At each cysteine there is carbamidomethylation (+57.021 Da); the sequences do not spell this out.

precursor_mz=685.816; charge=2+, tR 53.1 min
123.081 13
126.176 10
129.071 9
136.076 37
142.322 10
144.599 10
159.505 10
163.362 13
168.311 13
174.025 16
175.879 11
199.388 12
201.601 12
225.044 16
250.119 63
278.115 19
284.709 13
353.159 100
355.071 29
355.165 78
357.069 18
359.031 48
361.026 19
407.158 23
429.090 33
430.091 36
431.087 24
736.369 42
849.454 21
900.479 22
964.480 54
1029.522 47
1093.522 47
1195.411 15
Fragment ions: 736.37 y6, 849.45 y7 +L, 964.48 y8 +D, 1093.52 y9 +E, 278.12 b2 +NY, 407.16 b3 +E, 900.48 y8-CH4SO, 1029.52 y9-CH4SO, 250.12 a2, 136.08 imm Y
Suggested sequence: NYEDLSDM[Oxidation]VLR - high
Elemental formula: C57H91N15O22S
Monoisotopic mass: 1369.6184 Da
Intensity explained: 40%
Cleavages seen: 4 of 10
From protein: Protein phosphatase PPM11, putative (PBANKA_0607400, A0A509AJ02)
Observed mass: 1369.617 Da
Order taken from the database: N1-Y2, S6-R11

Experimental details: Source organism: Plasmodium berghei ANKA. Digestion enzyme: trypsin. The mass spectrometer was Orbitrap Fusion Lumos.